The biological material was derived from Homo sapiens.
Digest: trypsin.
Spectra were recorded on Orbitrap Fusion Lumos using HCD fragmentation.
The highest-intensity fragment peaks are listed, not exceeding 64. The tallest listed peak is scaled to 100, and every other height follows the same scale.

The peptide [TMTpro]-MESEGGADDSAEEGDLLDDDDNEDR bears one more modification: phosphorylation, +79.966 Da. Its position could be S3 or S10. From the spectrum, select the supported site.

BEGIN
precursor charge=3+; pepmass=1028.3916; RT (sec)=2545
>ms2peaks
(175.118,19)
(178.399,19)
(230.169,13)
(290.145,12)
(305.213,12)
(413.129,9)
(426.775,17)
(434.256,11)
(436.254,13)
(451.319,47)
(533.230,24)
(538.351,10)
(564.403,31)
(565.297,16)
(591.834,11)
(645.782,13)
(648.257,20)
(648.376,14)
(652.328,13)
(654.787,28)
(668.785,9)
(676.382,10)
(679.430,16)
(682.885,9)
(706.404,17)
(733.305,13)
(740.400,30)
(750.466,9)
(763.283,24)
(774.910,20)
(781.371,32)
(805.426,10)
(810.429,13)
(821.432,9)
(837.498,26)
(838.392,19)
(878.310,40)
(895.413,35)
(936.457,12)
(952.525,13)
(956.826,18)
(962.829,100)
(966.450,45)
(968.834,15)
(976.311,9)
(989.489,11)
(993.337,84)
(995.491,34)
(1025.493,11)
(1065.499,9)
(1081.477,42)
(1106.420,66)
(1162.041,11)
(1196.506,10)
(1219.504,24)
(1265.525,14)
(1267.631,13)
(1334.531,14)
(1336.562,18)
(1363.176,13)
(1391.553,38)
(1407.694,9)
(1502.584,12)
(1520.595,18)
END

A fit to b6+ at 895.413, b7+ at 966.450 and b8+ at 1081.477 is obtained with S10 and not with S3. Localized to S10: [TMTpro]-MESEGGADDS[Phospho]AEEGDLLDDDDNEDR.

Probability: 0.90
Peak labels: 175.118: y1+, 290.145: y2+, 305.213: whole tag, 436.254: b1+, 533.230: y4+, 565.297: b2+, 648.257: y5+, 652.328: b3+, 763.283: y6+, 781.371: b4+, 838.392: b5+, 878.310: y7+, 895.413: b6+, 966.450: b7+, 976.311: y8-NH3+, 993.337: y8+, 1081.477: b8+, 1106.420: y9+, 1196.506: b9+, 1219.504: y10+, 1265.525: b10-H3PO4+, 1334.531: y11+, 1336.562: b11-H3PO4+, 1391.553: y12+, 1502.584: y13-H2O+, 1520.595: y13+